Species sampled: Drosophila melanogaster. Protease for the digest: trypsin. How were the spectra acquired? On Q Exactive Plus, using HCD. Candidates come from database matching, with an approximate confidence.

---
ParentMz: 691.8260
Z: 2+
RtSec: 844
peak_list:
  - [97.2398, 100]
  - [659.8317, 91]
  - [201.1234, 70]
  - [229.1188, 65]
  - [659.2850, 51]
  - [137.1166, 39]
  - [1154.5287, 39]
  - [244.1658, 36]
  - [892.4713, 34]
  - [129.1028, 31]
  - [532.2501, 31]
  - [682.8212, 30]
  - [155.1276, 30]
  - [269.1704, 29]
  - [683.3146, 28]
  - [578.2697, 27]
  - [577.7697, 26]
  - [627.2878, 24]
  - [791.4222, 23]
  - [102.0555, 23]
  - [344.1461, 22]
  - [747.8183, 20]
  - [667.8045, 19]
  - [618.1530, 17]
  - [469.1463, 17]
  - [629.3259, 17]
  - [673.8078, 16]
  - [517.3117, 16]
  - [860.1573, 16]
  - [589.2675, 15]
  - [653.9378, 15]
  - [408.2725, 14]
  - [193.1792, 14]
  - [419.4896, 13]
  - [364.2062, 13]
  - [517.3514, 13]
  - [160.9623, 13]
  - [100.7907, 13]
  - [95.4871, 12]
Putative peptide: VEDM(ox)TEEQK(+8)NK(+8)
Estimated confidence: confident, 99%
Modifications: oxidation on M4, a heavy SILAC label on K9 and a heavy SILAC label on K11; Formula: C42[13C]12H91N11[15N]4O24S; Mass error: +0.6 ppm; Bonds covered: 6 of 10; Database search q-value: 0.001; Source protein: Stress-induced-phosphoprotein 1 (Stip1, Q9VPN5); Position in protein: 162-172; Organism: Drosophila melanogaster; Residues the ladder does not order: V1-E2, E6-K9
Assigned peaks: [(102.06, "immonium E"), (137.12, "y1-H2O"), (155.13, "y1"), (201.12, "a2"), (229.12, "b2"), (269.17, "y2"), (344.15, "b3"), (577.77, "y9²⁺"), (578.27, "y9²⁺ 13C"), (659.83, "p-CH4SO²⁺"), (682.82, "p-H2O²⁺"), (683.31, "p-NH3²⁺"), (791.42, "y6"), (892.47, "y7"), (1154.53, "y9")]